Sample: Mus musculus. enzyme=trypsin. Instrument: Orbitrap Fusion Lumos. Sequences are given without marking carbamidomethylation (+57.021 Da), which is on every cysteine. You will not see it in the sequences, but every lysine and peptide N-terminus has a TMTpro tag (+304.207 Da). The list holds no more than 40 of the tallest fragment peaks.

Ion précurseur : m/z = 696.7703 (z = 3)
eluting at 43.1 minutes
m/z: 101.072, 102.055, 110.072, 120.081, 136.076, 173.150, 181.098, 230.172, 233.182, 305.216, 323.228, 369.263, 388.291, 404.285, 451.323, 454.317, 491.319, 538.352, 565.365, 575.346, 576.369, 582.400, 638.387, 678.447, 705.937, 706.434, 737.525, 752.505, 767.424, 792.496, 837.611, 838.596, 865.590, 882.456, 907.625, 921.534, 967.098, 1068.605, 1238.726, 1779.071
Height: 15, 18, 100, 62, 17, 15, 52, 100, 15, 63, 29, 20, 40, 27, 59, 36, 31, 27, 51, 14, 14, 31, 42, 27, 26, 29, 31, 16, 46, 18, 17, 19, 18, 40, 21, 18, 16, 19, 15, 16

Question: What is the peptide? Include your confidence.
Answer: KLGIFENLNK - 90%

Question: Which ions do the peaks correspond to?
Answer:
451.323: y1
565.365: y2
678.447: y3
792.496: y4
921.534: y5
1068.605: y6
1238.726: y8
737.525: b1
369.263: b1++
907.625: b3
454.317: b3++
705.937: b7++
102.055: imm(E)
120.081: imm(F)
305.216: tag ion
706.434: b7++ isotope

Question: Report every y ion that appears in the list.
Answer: y1, y2, y3, y4, y5, y6 and y8.

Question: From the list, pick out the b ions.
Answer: b1, b3 and b7.

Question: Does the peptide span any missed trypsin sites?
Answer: Cleavage did not occur after K1; the total is 1.

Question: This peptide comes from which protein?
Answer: Phosphatidylinositol-3-phosphate phosphatase MTMR1 (Mtmr1, Q9Z2C4), residues 197 to 206.